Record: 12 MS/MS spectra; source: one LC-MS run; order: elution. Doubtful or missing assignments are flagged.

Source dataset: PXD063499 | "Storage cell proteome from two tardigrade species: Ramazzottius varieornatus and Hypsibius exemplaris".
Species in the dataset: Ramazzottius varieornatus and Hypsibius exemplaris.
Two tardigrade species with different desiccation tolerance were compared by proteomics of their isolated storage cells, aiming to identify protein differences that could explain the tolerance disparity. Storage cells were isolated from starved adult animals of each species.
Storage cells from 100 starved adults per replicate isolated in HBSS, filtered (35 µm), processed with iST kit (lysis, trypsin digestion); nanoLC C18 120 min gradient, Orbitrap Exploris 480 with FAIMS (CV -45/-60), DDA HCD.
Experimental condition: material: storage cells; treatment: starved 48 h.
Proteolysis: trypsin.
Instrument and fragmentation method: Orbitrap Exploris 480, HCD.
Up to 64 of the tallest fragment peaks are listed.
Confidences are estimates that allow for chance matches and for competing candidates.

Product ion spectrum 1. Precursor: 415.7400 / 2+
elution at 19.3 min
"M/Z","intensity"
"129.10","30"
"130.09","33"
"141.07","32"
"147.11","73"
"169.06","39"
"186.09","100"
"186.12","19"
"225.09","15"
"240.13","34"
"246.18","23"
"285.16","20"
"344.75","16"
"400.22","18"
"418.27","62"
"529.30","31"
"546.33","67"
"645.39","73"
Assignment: ANVQTAVK (confidence 0.95)
Theoretical neutral mass: 829.4658 Da
Error: -0.4 ppm
From protein: Translationally-controlled tumor protein homolog (BV898_02768, A0A1W0X7T9)
Taxon: Hypsibius exemplaris
Observed mass: 829.465 Da
Assigned peaks: y(1)-H2O 129.10; y(1)-NH3 130.09; y(1) 147.11; b(2)-NH3 169.06; b(2) 186.09; y(2) 246.18; b(3) 285.16; internal VQTA 400.22; y(4) 418.27; y(5)-NH3 529.30; y(5) 546.33; y(6) 645.39

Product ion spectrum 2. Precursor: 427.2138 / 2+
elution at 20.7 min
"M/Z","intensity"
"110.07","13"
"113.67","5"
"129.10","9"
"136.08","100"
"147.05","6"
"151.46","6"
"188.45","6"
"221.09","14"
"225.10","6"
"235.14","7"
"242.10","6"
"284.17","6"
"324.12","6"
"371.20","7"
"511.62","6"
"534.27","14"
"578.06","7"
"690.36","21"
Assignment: YGVYSHK (confidence 0.95)
Theoretical neutral mass: 852.4130 Da
Error: +0.1 ppm
From protein: thioredoxin-dependent peroxiredoxin (BV898_01826, A0A1W0X9S5)
Taxon: Hypsibius exemplaris
Observed mass: 852.413 Da
Assigned peaks: imm(H) 110.07; y(1)-H2O 129.10; imm(Y) 136.08; b(2) 221.09; internal SH 225.10; y(2) 284.17; y(3) 371.20; y(4) 534.27; y(6) 690.36

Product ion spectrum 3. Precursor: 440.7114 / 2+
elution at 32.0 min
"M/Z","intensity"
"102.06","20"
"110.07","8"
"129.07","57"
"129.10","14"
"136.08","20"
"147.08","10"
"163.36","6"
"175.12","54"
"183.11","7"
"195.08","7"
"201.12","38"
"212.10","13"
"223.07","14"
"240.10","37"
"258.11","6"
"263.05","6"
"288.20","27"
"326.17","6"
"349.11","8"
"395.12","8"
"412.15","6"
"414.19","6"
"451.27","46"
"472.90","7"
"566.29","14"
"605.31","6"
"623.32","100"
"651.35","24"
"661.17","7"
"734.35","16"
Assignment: EQGDYIR (confidence 0.95)
Theoretical neutral mass: 879.4086 Da
Error: -0.5 ppm
From protein: Spectrin alpha chain (BV898_12494, A0A1W0WDM2)
Taxon: Hypsibius exemplaris
Observed mass: 879.408 Da
Assigned peaks: a(1) 102.06; imm(Y) 136.08; y(1) 175.12; b(2)-H2O 240.10; b(2) 258.11; y(2) 288.20; b(4)-H2O 412.15; y(3) 451.27; y(4) 566.29; y(5)-H2O 605.31; y(5) 623.32; y(6)-NH3 734.35

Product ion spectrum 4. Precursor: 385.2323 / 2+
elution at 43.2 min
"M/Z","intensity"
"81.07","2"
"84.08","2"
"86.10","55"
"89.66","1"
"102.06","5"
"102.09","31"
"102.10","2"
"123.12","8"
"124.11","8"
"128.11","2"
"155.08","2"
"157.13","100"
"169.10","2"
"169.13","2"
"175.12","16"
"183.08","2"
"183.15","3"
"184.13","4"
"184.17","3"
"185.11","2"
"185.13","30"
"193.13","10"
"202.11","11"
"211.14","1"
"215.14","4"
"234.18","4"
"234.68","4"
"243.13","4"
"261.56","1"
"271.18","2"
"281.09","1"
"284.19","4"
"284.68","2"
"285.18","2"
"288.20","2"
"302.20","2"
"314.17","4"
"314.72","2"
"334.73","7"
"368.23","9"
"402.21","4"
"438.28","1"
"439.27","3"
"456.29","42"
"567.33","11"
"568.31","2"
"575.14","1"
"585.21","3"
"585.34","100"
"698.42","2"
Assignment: ALEPLAR (confidence 0.50)
Observed mass: 768.450 Da
Assigned peaks: imm(L/I) 86.10; imm(E) 102.06; a(2) 157.13; y(1) 175.12; internal PL-CO 183.15; b(2) 185.13; internal PL 211.14; internal LE-CO 215.14; internal LE 243.13; b(3) 314.17; y(4)-H2O 438.28; y(4)-NH3 439.27; y(4) 456.29; y(5)-H2O 567.33; y(5)-NH3 568.31; y(5) 585.34; y(6) 698.42

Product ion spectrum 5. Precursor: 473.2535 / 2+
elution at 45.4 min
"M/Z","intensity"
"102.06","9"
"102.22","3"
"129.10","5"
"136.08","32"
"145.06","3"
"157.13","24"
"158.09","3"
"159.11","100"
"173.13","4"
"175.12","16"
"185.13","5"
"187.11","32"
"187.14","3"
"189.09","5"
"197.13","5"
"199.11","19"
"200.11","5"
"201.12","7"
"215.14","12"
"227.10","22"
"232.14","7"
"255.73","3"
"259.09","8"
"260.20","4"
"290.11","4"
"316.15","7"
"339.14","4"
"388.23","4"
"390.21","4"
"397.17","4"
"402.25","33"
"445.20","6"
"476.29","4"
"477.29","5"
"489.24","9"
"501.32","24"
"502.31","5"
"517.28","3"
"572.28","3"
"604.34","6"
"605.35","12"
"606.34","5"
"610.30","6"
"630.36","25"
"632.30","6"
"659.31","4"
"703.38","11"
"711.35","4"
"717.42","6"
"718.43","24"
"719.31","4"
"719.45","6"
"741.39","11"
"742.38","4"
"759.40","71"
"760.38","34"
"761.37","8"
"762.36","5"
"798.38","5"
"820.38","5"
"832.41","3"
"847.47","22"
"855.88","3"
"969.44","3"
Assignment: SVEEVGLGR (confidence 0.95)
Theoretical neutral mass: 944.4927 Da
Error: -0.3 ppm
From protein: NADH dehydrogenase [ubiquinone] iron-sulfur protein 4, mitochondrial (BV898_08740, A0A1W0WPM6)
Taxon: Hypsibius exemplaris
Observed mass: 944.492 Da
Assigned peaks: imm(E) 102.06; y(1)-NH3 158.09; a(2) 159.11; y(1) 175.12; b(2) 187.11; y(2) 232.14; internal EE 259.09; b(3) 316.15; y(4) 402.25; b(4) 445.20; y(5) 501.32; y(6) 630.36; y(7)-H2O 741.39; y(7)-NH3 742.38; y(7) 759.40

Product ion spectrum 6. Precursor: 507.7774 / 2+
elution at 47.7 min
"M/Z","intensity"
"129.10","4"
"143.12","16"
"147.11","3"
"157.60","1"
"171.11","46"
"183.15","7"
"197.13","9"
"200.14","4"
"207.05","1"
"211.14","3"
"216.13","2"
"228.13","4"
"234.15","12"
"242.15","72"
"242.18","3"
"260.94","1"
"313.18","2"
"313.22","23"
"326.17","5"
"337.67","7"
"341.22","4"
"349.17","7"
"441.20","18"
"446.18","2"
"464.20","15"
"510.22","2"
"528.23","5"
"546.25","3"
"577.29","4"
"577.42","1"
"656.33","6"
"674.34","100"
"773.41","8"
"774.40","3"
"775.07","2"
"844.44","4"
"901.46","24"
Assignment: no peptide assigned
Observed mass: 1013.540 Da

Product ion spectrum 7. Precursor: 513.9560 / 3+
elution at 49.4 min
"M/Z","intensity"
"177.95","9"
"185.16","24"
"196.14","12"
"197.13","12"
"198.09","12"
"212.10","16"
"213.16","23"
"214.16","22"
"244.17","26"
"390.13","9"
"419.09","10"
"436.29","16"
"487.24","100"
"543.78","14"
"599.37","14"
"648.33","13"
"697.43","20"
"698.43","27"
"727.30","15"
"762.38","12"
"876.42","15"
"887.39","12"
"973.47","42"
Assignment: QIVIIPNNESERK (confidence 0.90)
Theoretical neutral mass: 1538.8417 Da
Error: +2.9 ppm
From protein: Monocarboxylate transporter 9 (BV898_01775, A0A1W0XA90)
Taxon: Hypsibius exemplaris
Observed mass: 1538.846 Da
Assigned peaks: internal IV-CO 185.16; internal PN 212.10; internal IV 213.16; a(2) 214.16; b(4)-H2O 436.29; y(8)²⁺ 487.24; y(9)²⁺ 543.78; y(5) 648.33; y(6) 762.38; y(7) 876.42; y(8) 973.47

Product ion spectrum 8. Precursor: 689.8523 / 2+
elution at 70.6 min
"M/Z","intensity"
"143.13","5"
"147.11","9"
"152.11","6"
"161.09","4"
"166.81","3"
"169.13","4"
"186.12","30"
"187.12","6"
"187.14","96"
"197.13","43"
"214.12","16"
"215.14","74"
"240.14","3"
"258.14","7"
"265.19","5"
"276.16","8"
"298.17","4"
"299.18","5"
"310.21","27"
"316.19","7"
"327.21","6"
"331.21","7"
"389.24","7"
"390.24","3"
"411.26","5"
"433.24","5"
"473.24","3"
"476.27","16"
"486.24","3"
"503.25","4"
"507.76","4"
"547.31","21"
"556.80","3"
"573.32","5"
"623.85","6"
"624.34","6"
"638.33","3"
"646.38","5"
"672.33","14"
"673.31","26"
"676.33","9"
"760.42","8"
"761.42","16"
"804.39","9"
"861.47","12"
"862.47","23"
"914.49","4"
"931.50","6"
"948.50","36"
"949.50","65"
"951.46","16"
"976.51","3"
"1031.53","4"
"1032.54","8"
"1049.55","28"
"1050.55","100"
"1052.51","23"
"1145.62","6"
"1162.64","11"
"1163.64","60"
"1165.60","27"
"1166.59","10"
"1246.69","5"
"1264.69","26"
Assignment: NVLTFQTEDGVR (confidence 0.75)
Observed mass: 1377.690 Da
Assigned peaks: a(2) 186.12; b(2) 214.12; b(3) 327.21; y(3) 331.21; y(6) 676.33; y(7) 804.39; y(8) 951.46; y(9) 1052.51; y(10) 1165.60; y(11) 1264.69
Another precursor seems to contribute: ITLTSTNVASLEK, 2+, precursor 688.89. Ions: y(1) 147.11; b(2) 215.14; y(2) 276.16; y(3) 389.24; y(4) 476.27; y(5) 547.31; y(8) 861.47; y(9) 948.50; y(10) 1049.55; y(11) 1162.64

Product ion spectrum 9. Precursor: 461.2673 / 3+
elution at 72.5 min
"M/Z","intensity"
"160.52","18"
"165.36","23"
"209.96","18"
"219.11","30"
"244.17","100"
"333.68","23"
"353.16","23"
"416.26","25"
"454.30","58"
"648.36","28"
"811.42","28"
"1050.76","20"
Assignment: SQHILSYVPLPK (confidence 0.90)
Theoretical neutral mass: 1380.7765 Da
Error: +2.6 ppm
From protein: Calbindin-32 (BV898_10135, A0A1W0WKL9)
Taxon: Hypsibius exemplaris
Observed mass: 1380.780 Da
Assigned peaks: y(2) 244.17; b(6)²⁺ 333.68; b(3) 353.16; y(4) 454.30; b(6)-H2O 648.36; b(7)-H2O 811.42

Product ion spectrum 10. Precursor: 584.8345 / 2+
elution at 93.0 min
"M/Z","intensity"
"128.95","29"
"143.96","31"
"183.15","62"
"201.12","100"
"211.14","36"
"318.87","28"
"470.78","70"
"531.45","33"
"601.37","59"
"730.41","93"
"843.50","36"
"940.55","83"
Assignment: DIPLEVVVER (confidence 0.90)
Theoretical neutral mass: 1167.6499 Da
Error: +3.9 ppm
From protein: ADP-ribosylation factor-like protein 8A (BV898_01855, A0A1W0X9W1)
Taxon: Hypsibius exemplaris
Observed mass: 1167.654 Da
Assigned peaks: internal IP-CO 183.15; a(2) 201.12; internal IP 211.14; y(8)²⁺ 470.78; y(5) 601.37; y(6) 730.41; y(7) 843.50; y(8) 940.55

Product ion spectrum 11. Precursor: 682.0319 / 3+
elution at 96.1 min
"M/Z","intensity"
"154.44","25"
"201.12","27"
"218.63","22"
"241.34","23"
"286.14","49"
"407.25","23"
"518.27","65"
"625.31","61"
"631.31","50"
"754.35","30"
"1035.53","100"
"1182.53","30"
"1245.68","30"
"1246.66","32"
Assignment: DGILTVEAPLPAIEPSEHR (confidence 0.90)
Theoretical neutral mass: 2043.0637 Da
Error: +5.0 ppm
From protein: SHSP domain-containing protein (BV898_03100, A0A1W0X6V9)
Taxon: Hypsibius exemplaris
Observed mass: 2043.074 Da
Assigned peaks: internal TV 201.12; b(3) 286.14; y(9)²⁺ 518.27; y(5) 625.31; y(6) 754.35; y(9) 1035.53; y(11) 1245.68

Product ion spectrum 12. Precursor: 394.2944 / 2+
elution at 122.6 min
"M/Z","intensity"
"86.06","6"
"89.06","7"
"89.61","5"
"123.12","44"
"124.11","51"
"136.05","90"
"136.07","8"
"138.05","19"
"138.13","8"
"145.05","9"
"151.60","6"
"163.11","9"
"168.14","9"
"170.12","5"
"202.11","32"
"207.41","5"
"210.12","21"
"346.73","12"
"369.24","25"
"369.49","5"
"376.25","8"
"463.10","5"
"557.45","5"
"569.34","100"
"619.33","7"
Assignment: no confident match
Observed mass: 786.574 Da